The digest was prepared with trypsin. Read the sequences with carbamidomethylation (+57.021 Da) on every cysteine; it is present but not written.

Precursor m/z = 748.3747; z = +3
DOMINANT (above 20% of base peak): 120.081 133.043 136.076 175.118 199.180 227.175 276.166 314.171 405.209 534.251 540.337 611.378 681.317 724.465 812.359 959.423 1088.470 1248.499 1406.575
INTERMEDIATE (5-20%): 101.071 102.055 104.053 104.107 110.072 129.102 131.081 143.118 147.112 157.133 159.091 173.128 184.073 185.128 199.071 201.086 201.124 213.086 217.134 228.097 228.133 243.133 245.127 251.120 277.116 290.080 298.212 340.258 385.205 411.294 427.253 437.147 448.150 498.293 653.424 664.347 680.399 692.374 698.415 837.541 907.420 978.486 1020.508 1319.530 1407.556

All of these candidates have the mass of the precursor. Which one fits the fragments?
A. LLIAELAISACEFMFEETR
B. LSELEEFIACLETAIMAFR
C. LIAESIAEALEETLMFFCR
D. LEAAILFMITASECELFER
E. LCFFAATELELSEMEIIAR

Best fit: A
The b and y ions that match come to 18 for A, 2 for B, 5 for C, 6 for D and 1 for E.

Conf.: 99%
Ions assigned: y1+ at 175.12 | y2+ at 276.17 | y3+ at 405.21 | y4+ at 534.25 | y5+ at 681.32 | y6+ at 812.36 | y7+ at 959.42 | y8+ at 1088.47 | y9+ at 1248.50 | y10+ at 1319.53 | y11+ at 1406.58 | b2+ at 227.18 | b3+ at 340.26 | b4+ at 411.29 | b5+ at 540.34 | b6+ at 653.42 | b7+ at 724.47 | b8+ at 837.54 | a2+ at 199.18 | IA-CO internal at 157.13 | IS-CO internal at 173.13 | IA internal at 185.13 | AE internal at 201.09 | IS internal at 201.12 | EL internal at 243.13 | EF internal at 277.12 | CE internal at 290.08 | LIA internal at 298.21 | IAE internal at 314.17 | AELA internal at 385.21 | LIAE internal at 427.25 | CEF internal at 437.15 | SACE internal at 448.15 | imm. E at 102.06 | imm. M at 104.05 | imm. F at 120.08 | imm. C(cam) at 133.04